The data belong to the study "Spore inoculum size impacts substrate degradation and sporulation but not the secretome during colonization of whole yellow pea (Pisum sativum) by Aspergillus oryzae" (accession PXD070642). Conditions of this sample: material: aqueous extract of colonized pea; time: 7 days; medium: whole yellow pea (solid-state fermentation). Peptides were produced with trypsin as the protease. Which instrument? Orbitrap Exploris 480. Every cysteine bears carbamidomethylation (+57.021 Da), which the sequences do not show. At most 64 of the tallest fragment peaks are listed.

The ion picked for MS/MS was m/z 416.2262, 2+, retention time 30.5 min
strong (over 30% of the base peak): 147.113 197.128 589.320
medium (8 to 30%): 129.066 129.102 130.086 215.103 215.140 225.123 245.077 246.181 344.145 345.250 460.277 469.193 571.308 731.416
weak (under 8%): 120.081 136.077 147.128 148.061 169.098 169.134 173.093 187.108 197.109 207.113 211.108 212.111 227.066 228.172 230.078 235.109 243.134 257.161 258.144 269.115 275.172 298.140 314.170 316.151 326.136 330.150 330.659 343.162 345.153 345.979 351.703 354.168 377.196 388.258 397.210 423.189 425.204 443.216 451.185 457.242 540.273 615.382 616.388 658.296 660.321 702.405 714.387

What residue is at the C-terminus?
K (lysine).

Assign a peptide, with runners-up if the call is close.
EIEDVVK
P(correct): 99%

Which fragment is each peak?
147.113 [y1], 246.181 [y2], 345.250 [y3], 460.277 [y4], 589.320 [y5], 702.405 [y6], 351.703 [y6^2+], 243.134 [b2], 129.102 [y1-H2O], 130.086 [y1-NH3], 228.172 [y2-H2O], 571.308 [y5-H2O], 225.123 [b2-H2O], 354.168 [b3-H2O], 469.193 [b4-H2O], 215.140 [a2], 187.108 [internal-DV-CO], 215.103 [internal-DV], 227.066 [internal-ED-H2O], 245.077 [internal-ED], 314.170 [internal-DVV], 326.136 [internal-EDV-H2O], 344.145 [internal-EDV], 443.216 [internal-EDVV]

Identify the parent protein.
5-methyltetrahydropteroyltriglutamate--homocysteine S-methyltransferase (AO090023000837, Q2UGH7, Aspergillus oryzae), residues 481 to 487.